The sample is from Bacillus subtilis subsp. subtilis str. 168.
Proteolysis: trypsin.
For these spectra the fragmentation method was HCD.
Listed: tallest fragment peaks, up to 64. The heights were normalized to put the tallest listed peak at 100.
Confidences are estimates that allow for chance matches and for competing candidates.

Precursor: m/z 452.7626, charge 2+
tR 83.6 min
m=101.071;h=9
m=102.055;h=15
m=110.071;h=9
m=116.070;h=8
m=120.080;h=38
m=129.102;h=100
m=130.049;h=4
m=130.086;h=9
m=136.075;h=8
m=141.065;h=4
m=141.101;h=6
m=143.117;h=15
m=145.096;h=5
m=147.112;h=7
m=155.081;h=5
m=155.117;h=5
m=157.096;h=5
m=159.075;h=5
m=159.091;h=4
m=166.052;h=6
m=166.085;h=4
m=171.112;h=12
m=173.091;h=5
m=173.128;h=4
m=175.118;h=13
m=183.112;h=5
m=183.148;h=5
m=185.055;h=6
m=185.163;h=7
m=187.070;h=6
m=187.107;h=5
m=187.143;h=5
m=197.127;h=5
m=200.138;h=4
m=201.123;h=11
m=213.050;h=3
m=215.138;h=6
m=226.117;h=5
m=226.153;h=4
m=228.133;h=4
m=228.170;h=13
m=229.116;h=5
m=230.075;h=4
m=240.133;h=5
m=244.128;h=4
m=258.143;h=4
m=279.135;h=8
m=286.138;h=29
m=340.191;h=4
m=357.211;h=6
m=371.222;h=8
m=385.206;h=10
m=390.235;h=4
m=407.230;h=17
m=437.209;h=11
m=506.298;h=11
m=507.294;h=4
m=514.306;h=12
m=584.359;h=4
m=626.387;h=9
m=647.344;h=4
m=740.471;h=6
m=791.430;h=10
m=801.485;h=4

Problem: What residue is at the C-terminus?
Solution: M, that is, methionine.

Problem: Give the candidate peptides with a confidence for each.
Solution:
- IGDIVKIM(+15.99), very strong, 99%

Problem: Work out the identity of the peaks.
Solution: 286.138 b3; 407.230 y3; 102.055 y1-CH4SO; 143.117 a2; 171.112 b2; 506.298 y4; 791.430 y7; 385.206 int. GDIV; 626.387 b6; 279.135 y2; 215.138 y2-CH4SO; 166.052 y1; 258.143 a3

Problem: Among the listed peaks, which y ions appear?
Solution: y1, y2, y3, y4 and y7.

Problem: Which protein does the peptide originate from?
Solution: Small ribosomal subunit protein uS17 (rpsQ, P12874), residues 57 to 64.